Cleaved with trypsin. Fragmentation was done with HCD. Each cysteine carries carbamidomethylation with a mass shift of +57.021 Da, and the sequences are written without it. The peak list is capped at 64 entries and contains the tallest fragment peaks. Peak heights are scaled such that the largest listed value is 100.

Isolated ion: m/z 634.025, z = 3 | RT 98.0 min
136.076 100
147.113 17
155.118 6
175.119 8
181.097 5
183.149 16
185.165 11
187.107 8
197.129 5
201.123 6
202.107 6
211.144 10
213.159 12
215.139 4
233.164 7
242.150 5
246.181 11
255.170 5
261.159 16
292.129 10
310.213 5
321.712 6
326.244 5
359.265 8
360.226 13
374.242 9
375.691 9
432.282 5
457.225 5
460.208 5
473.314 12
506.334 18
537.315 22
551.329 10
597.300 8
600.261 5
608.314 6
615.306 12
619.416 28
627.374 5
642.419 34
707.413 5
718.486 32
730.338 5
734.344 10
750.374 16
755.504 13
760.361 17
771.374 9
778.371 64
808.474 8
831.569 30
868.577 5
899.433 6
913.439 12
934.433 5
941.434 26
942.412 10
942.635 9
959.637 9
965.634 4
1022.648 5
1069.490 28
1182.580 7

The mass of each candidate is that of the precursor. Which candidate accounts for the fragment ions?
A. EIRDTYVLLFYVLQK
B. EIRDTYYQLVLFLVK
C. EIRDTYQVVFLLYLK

B; EIRDTYYQLVLFLVK. b and y ions matched: 3 for A, 13 for B and 3 for C.

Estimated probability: 0.99
Peaks accounted for: 147.113 is y1, 246.181 is y2, 359.265 is y3, 506.334 is y4, 619.416 is y5, 310.213 is y5++, 718.486 is y6, 831.569 is y7, 615.306 is b5, 778.371 is b6, 941.434 is b7, 1069.490 is b8, 1182.580 is b9, 597.300 is b5-H2O, 760.361 is b6-H2O, 215.139 is a2, 750.374 is a6, 913.439 is a7, 185.165 is internal-LV-CO, 213.159 is internal-LV, 233.164 is internal-LF-CO, 242.150 is internal-QL, 261.159 is internal-LF, 292.129 is internal-YQ, 326.244 is internal-LVL, 360.226 is internal-VLF, 374.242 is internal-LFL, 473.314 is internal-LVLF, 136.076 is Y immonium